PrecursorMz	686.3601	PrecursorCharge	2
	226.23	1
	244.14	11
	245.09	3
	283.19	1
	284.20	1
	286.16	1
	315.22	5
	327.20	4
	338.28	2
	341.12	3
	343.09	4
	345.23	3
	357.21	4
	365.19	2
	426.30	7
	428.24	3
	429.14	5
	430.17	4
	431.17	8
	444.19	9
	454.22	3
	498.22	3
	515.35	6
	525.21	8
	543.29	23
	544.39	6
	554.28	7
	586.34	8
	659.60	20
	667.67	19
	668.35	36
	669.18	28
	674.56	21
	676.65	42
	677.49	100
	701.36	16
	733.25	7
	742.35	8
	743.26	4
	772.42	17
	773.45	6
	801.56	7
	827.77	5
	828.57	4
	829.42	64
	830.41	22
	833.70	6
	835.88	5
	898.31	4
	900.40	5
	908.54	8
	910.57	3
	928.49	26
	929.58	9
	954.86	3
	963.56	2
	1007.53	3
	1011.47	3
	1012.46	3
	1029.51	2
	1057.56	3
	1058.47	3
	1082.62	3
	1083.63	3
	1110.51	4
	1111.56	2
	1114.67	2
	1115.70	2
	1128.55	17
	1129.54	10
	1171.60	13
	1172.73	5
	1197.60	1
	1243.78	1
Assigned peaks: 244.14: y2, 428.24: y4, 701.36: y7, 772.42: y8, 829.42: y9, 928.49: y10, 1171.60: y13, 586.34: y13(2+), 444.19: b5, 543.29: b6, 742.35: b9, 1128.55: b13, 226.23: y2-H2O, 498.22: y5-NH3, 910.57: y10-H2O, 426.30: b5-H2O, 525.21: b6-H2O, 1110.51: b13-H2O, 1029.51: a12, 677.49: parent-H2O(2+), 544.39: b6 iso1, 743.26: b9 iso1, 773.45: y8 iso1, 830.41: y9 iso1, 929.58: y10 iso1, 1129.54: b13 iso1, 1172.73: y13 iso1
Candidate sequences:
1. VTGGEVGAAS[Formyl]SLAPK - fairly high
Modified residues: formylation on S10
Theoretical neutral mass: 1370.7042 Da
Share of listed intensity explained: 56%
Observed mass: 1370.706 Da
Residues whose order the peaks leave open: V1-T2, G3-E5, S10-S11, L12-A13, P14-K15

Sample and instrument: The sample was taken from Arabidopsis thaliana. Proteolytic enzyme: trypsin. Measured on LTQ Orbitrap Velos. Fragment masses are of low resolution, good to about 0.5 m/z.